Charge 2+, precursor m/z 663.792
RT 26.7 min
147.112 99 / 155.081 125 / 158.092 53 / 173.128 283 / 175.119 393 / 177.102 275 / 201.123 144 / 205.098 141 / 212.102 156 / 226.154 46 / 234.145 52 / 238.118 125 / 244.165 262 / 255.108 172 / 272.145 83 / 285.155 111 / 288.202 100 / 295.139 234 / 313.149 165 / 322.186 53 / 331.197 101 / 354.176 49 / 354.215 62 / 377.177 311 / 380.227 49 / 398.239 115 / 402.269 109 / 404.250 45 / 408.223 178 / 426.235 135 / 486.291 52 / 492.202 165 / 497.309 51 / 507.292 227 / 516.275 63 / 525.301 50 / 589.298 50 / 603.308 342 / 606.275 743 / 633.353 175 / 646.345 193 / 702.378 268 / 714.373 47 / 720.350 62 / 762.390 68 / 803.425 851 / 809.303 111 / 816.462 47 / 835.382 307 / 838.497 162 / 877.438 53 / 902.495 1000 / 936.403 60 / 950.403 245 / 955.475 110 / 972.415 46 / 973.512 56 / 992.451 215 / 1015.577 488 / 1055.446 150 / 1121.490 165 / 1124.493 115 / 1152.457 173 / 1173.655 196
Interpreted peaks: y1-NH3+ at 158.092, y1+ at 175.119, b2-NH3+ at 255.108, b3-NH3+ at 354.176, y3+ at 377.177, y4+ at 492.202, y10++ at 606.275, b6+ at 720.350, y7+ at 809.303, b7+ at 835.382, b8+ at 950.403, y9+ at 1055.446, b10+ at 1152.457
Likeliest peptide: DRVFAMDDSDR - 99%
Elemental formula: C53H83N17O21S
Theoretical neutral mass: 1325.5670 Da
Explained intensity: 26%
Bonds covered: 7 of 10
Protein match: SUPPRESSOR-OF-WHITE-APRICOT/SURP RNA-binding domain containing protein 1 (SWAP1, O49570)
Residues: 312-322
Organism: Arabidopsis thaliana
Probable second peptide in the scan: GFEDDEGTAGLSK, 2+, precursor 663.30. Ions: y1+ at 147.112, b2+ at 205.098, y2+ at 234.145, y4+ at 404.250, y7+ at 633.353, y10+ at 992.451, y11+ at 1121.490

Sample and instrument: Biological source: Arabidopsis thaliana. The protease here was trypsin.